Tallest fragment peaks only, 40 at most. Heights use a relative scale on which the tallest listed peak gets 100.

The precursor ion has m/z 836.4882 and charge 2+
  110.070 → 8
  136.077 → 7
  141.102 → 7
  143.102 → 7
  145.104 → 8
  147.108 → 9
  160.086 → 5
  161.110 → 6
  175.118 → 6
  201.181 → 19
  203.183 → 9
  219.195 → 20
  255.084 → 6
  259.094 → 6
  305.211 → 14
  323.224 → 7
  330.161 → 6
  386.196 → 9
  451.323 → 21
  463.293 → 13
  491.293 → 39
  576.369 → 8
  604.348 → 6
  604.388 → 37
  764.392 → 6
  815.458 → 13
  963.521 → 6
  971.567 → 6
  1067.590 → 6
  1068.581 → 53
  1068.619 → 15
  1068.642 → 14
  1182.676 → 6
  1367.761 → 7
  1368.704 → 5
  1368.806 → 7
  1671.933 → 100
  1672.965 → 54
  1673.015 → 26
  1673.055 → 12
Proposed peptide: (itraq8)-WIPGVGYSGK(itraq8)
Est. probability: 0.90
Lower-ranked matches: none found
Mods: an iTRAQ 8-plex tag on the N-terminus and an iTRAQ 8-plex tag on K10 | Calculated mass: 1670.9606 Da | Cleavages seen: 4 of 9 | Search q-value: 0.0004 | Stretches of unproven order: P3-V5, G6-G9
Fragment assignments: 1068.581 is y8, 491.293 is b1, 451.323 is y1, 305.211 is cleaved tag, 463.293 is a1, 815.458 is y5, 136.077 is immonium Y

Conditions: The sample was prepared from Arachis hypogaea. Experimental condition: run type: fraction series; material: shell; extract: high-pH reversed-phase peptide fraction; itraq channels: mixed treatment conditions. Protease for the digest: trypsin. Run on TripleTOF 5600.